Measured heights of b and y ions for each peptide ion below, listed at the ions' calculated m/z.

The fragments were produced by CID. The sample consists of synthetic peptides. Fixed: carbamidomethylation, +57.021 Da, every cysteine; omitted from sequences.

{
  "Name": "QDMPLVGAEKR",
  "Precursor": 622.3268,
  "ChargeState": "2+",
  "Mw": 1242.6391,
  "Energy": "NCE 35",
  "peaks": [[175.1190, 36, "y1"], [244.0928, 140, "b2"], [303.2139, 372, "y2"], [330.1954, 42, "y6++"], [375.1333, 321, "b3"], [432.2565, 94, "y3"], [435.2638, 208, "y8++"], [472.1860, 31, "b4"], [500.7841, 999, "y9++"], [503.2936, 88, "y4"], [535.2710, 69, "b10++"], [558.2975, 241, "y10++"], [560.3151, 779, "y5"], [585.2701, 157, "b5"], [659.3835, 255, "y6"], [684.3385, 94, "b6"], [741.3600, 64, "b7"], [772.4676, 67, "y7"], [812.3971, 132, "b8"], [869.5203, 958, "y8"], [941.4397, 144, "b9"], [1000.5608, 189, "y9"], [1069.5347, 74, "b10"], [1115.5878, 62, "y10"]]
}

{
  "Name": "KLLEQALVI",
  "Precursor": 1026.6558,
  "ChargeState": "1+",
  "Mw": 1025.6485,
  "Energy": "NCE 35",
  "peaks": [[355.2704, 10, "b3"], [415.2915, 1, "y4"], [484.3130, 27, "b4"], [543.3501, 2, "y5"], [612.3715, 32, "b5"], [672.3926, 2, "y6"], [683.4086, 80, "b6"], [785.4767, 1, "y7"], [796.4927, 339, "b7"], [895.5612, 999, "b8"], [898.5608, 2, "y8"]]
}

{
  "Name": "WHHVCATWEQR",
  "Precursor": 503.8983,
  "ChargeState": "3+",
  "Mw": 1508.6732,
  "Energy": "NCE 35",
  "peaks": [[152.0924, 10, "y2++"], [175.1190, 184, "y1"], [216.6137, 41, "y3++"], [231.1059, 21, "b3++"], [280.6400, 35, "b4++"], [303.1775, 372, "y2"], [309.6534, 174, "y4++"], [324.1455, 194, "b2"], [360.6554, 387, "b5++"], [395.6957, 71, "y6++"], [396.1739, 404, "b6++"], [432.2201, 790, "y3"], [446.6978, 664, "b7++"], [461.2044, 212, "b3"], [475.7111, 431, "y7++"], [525.2453, 72, "y8++"], [539.7374, 393, "b8++"], [560.2728, 167, "b4"], [593.7747, 151, "y9++"], [604.2587, 423, "b9++"], [618.2994, 999, "y4"], [662.3042, 466, "y10++"], [668.2880, 249, "b10++"], [719.3471, 475, "y5"], [720.3035, 158, "b5"], [790.3842, 216, "y6"], [791.3406, 210, "b6"], [892.3882, 112, "b7"], [950.4149, 29, "y7"], [1049.4833, 4, "y8"], [1078.4675, 13, "b8"]]
}

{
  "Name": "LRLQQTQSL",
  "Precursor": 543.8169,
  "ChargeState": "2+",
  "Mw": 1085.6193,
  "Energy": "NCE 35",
  "peaks": [[219.1339, 436, "y2"], [256.1712, 3, "b4++"], [270.1924, 181, "b2"], [320.2005, 1, "b5++"], [347.1925, 91, "y3"], [370.7243, 26, "b6++"], [383.2765, 47, "b3"], [434.7536, 232, "b7++"], [448.2402, 328, "y4"], [478.2696, 999, "b8++"], [487.2749, 40, "y8++"], [511.3351, 340, "b4"], [576.2988, 136, "y5"], [639.3937, 500, "b5"], [704.3574, 34, "y6"], [740.4413, 237, "b6"], [817.4414, 225, "y7"], [868.4999, 982, "b7"], [955.5320, 54, "b8"], [973.5425, 21, "y8"]]
}

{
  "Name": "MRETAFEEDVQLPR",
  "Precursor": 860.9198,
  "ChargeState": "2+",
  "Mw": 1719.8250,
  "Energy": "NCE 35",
  "peaks": [[272.1717, 39, "y2"], [288.1489, 28, "b2"], [385.2558, 21, "y3"], [417.1915, 21, "b3"], [433.1973, 4, "b7++"], [493.2511, 1, "y8++"], [497.7186, 5, "b8++"], [513.3143, 33, "y4"], [518.2391, 15, "b4"], [555.2321, 24, "b9++"], [589.2762, 23, "b5"], [602.3038, 11, "y10++"], [612.3828, 999, "y5"], [668.7955, 6, "b11++"], [717.3490, 8, "y12++"], [725.3376, 5, "b12++"], [727.4097, 112, "y6"], [736.3447, 37, "b6"], [773.8640, 9, "b13++"], [795.3995, 25, "y13++"], [856.4523, 5, "y7"], [865.3873, 22, "b7"], [985.4949, 75, "y8"], [994.4299, 80, "b8"], [1109.4568, 839, "b9"], [1132.5634, 106, "y9"], [1203.6005, 61, "y10"], [1208.5253, 35, "b10"], [1304.6481, 74, "y11"], [1336.5837, 62, "b11"], [1433.6907, 86, "y12"], [1449.6678, 89, "b12"], [1546.7206, 12, "b13"], [1589.7919, 1, "y13"]]
}

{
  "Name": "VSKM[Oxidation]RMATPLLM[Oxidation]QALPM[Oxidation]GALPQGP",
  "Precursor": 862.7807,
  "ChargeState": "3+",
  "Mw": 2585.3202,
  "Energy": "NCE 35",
  "peaks": [[301.1506, 2, "y3"], [375.1935, 1, "b6++"], [398.2034, 159, "y4"], [410.7120, 3, "b7++"], [461.2359, 17, "b8++"], [511.2875, 17, "y5"], [566.3043, 13, "b10++"], [622.8463, 29, "b11++"], [639.3461, 2, "y7"], [696.3640, 38, "b12++"], [760.3933, 23, "b13++"], [786.3815, 15, "y8"], [820.4168, 30, "b7"], [852.4539, 95, "b15++"], [883.4342, 99, "y9"], [921.4645, 16, "b8"], [974.4980, 17, "b17++"], [996.5182, 23, "y10"], [1018.5172, 1, "b9"], [1038.5272, 75, "b19++"], [1063.0520, 72, "y20++"], [1067.5554, 6, "y11"], [1095.0693, 999, "b20++"], [1136.5697, 3, "y21++"], [1143.5957, 29, "b21++"], [1195.6140, 8, "y12"], [1200.6172, 1, "y22++"], [1207.6250, 220, "b22++"], [1236.1357, 99, "b23++"], [1244.6853, 1, "b11"], [1342.6494, 13, "y13"], [1455.7334, 5, "y14"], [1568.8175, 1, "y15"], [1665.8702, 7, "y16"], [1703.9005, 2, "b15"], [1766.9180, 1, "y17"]]
}

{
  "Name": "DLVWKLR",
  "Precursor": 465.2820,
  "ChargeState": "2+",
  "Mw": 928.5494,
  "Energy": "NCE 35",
  "peaks": [[175.1190, 46, "y1"], [229.1183, 441, "b2"], [288.2030, 107, "y2"], [301.6923, 69, "y4++"], [328.1867, 143, "b3"], [351.2265, 593, "y5++"], [378.2262, 7, "b6++"], [407.7685, 514, "y6++"], [416.2980, 247, "y3"], [514.2660, 49, "b4"], [602.3773, 999, "y4"], [642.3610, 12, "b5"], [701.4457, 366, "y5"], [755.4450, 51, "b6"], [814.5298, 1, "y6"]]
}

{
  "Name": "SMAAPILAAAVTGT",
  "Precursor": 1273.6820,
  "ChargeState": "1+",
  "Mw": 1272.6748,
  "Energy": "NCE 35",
  "peaks": [[361.1540, 1, "b4"], [377.2031, 1, "y4"], [448.2402, 2, "y5"], [458.2068, 7, "b5"], [519.2773, 2, "y6"], [571.2908, 17, "b6"], [590.3144, 15, "y7"], [684.3749, 57, "b7"], [703.3985, 47, "y8"], [755.4120, 117, "b8"], [816.4825, 17, "y9"], [826.4492, 224, "b9"], [897.4863, 480, "b10"], [913.5353, 108, "y10"], [984.5724, 68, "y11"], [996.5547, 999, "b11"], [1055.6095, 38, "y12"], [1097.6023, 798, "b12"], [1154.6238, 435, "b13"], [1186.6500, 2, "y13"]]
}

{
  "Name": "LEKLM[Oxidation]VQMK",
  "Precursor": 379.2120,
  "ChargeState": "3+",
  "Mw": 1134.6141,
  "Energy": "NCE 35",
  "peaks": [[147.1128, 28, "y1"], [186.1181, 1, "b3++"], [242.6601, 3, "b4++"], [243.1339, 48, "b2"], [253.1438, 3, "y4++"], [278.1533, 12, "y2"], [316.1778, 5, "b5++"], [326.6615, 7, "y5++"], [365.7120, 14, "b6++"], [383.2035, 1, "y6++"], [406.2119, 14, "y3"], [429.7413, 21, "b7++"], [447.2510, 469, "y7++"], [484.3130, 4, "b4"], [495.2616, 9, "b8++"], [505.2803, 27, "y4"], [511.7723, 999, "y8++"], [631.3484, 5, "b5"], [652.3157, 6, "y5"], [730.4167, 2, "b6"], [765.3997, 18, "y6"], [858.4753, 8, "b7"], [893.4947, 1, "y7"]]
}

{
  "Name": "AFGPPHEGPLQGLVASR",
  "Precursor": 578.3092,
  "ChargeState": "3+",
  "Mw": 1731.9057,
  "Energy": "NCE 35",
  "peaks": [[175.1190, 7, "y1"], [216.6319, 5, "y4++"], [219.1128, 108, "b2"], [262.1510, 36, "y2"], [273.1739, 3, "y5++"], [276.1343, 38, "b3"], [301.6847, 6, "y6++"], [304.1530, 2, "b6++"], [333.1881, 184, "y3"], [365.7140, 45, "y7++"], [368.6743, 1, "b7++"], [373.1870, 4, "b4"], [397.1850, 6, "b8++"], [422.2560, 2, "y8++"], [432.2565, 354, "y4"], [445.7114, 11, "b9++"], [470.2398, 5, "b5"], [470.7823, 36, "y9++"], [545.3406, 92, "y5"], [563.8144, 24, "y11++"], [566.2827, 302, "b11++"], [594.7935, 55, "b12++"], [602.3621, 500, "y6"], [607.2987, 14, "b6"], [632.3439, 14, "y12++"], [651.3355, 389, "b13++"], [680.8702, 51, "y13++"], [700.8697, 238, "b14++"], [729.3966, 289, "y14++"], [730.4206, 150, "y7"], [736.3413, 102, "b7"], [736.3882, 102, "b15++"], [757.9073, 999, "y15++"], [779.9042, 19, "b16++"], [793.3628, 15, "b8"], [831.4415, 19, "y16++"], [843.5047, 9, "y8"], [890.4155, 2, "b9"], [940.5574, 4, "y9"], [997.5789, 9, "y10"], [1003.4996, 58, "b10"], [1126.6215, 3, "y11"], [1131.5582, 6, "b11"], [1188.5796, 4, "b12"], [1263.6804, 1, "y12"], [1301.6637, 1, "b13"], [1360.7332, 1, "y13"]]
}

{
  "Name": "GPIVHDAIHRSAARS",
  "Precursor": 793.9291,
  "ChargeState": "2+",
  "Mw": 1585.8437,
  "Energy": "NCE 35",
  "peaks": [[262.1510, 16, "y2"], [268.1656, 48, "b3"], [367.2340, 20, "b4"], [402.2242, 7, "b8++"], [404.2252, 61, "y4"], [470.7536, 10, "b9++"], [484.7729, 138, "y9++"], [491.2572, 139, "y5"], [504.2929, 124, "b5"], [542.2863, 86, "y10++"], [548.8041, 27, "b10++"], [592.3202, 687, "b11++"], [610.8158, 78, "y11++"], [619.3198, 707, "b6"], [627.8387, 39, "b12++"], [647.3583, 31, "y6"], [660.3500, 100, "y12++"], [663.3573, 103, "b13++"], [690.3569, 35, "b7"], [716.8920, 166, "y13++"], [741.4078, 889, "b14++"], [765.4184, 54, "y14++"], [784.4172, 30, "y7"], [803.4410, 73, "b8"], [897.5013, 5, "y8"], [940.4999, 90, "b9"], [968.5385, 999, "y9"], [1083.5654, 7, "y10"], [1096.6011, 31, "b10"], [1183.6331, 18, "b11"], [1220.6243, 13, "y11"], [1254.6702, 5, "b12"], [1325.7073, 37, "b13"]]
}

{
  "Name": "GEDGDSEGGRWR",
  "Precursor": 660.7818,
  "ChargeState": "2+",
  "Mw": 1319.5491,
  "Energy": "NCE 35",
  "peaks": [[187.0713, 2, "b2"], [302.0983, 8, "b3"], [359.1198, 4, "b4"], [361.1983, 48, "y2"], [380.6961, 9, "y6++"], [424.2121, 934, "y7++"], [474.1467, 18, "b5"], [480.6863, 2, "b10++"], [481.7256, 18, "y8++"], [510.2363, 999, "y9++"], [517.2994, 5, "y3"], [561.1787, 7, "b6"], [567.7498, 345, "y10++"], [574.3209, 7, "y4"], [631.3423, 93, "y5"], [632.2711, 31, "y11++"], [690.2213, 14, "b7"], [747.2428, 1, "b8"], [760.3849, 4, "y6"], [804.2642, 1, "b9"], [847.4169, 24, "y7"], [960.3654, 43, "b10"], [962.4438, 3, "y8"], [1019.4653, 2, "y9"], [1134.4923, 1, "y10"], [1146.4447, 34, "b11"]]
}

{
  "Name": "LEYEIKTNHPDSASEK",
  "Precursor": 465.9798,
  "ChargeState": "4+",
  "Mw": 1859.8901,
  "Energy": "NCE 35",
  "peaks": [[147.1128, 39, "y1"], [182.0974, 6, "y3++"], [243.1339, 252, "b2"], [261.1319, 11, "y5++"], [276.1554, 34, "y2"], [290.8033, 5, "y8+++"], [318.6454, 14, "y6++"], [362.5001, 23, "y10+++"], [363.1874, 22, "y3"], [367.1718, 704, "y7++"], [376.8610, 45, "b9+++"], [405.1984, 18, "y11+++"], [406.1973, 57, "b3"], [409.2119, 69, "b10+++"], [434.2245, 124, "y4"], [442.8931, 906, "y12+++"], [476.5649, 14, "b12+++"], [485.9073, 40, "y13+++"], [492.7227, 9, "y9++"], [496.2584, 7, "b8++"], [500.2439, 13, "b13+++"], [521.2566, 58, "y5"], [529.2546, 15, "b14+++"], [535.2399, 267, "b4"], [543.2465, 125, "y10++"], [564.7878, 216, "b9++"], [572.2688, 54, "b15+++"], [583.2759, 999, "y15+++"], [607.2940, 73, "y11++"], [613.3142, 43, "b10++"], [636.2835, 49, "y6"], [648.3239, 42, "b5"], [663.8361, 114, "y12++"], [714.3437, 13, "b12++"], [728.3574, 41, "y13++"], [733.3363, 55, "y7"], [749.8622, 27, "b13++"], [776.4189, 37, "b6"], [793.3783, 29, "b14++"], [870.3952, 6, "y8"], [877.4666, 1, "b7"], [991.5095, 3, "b8"], [1128.5684, 1, "b9"]]
}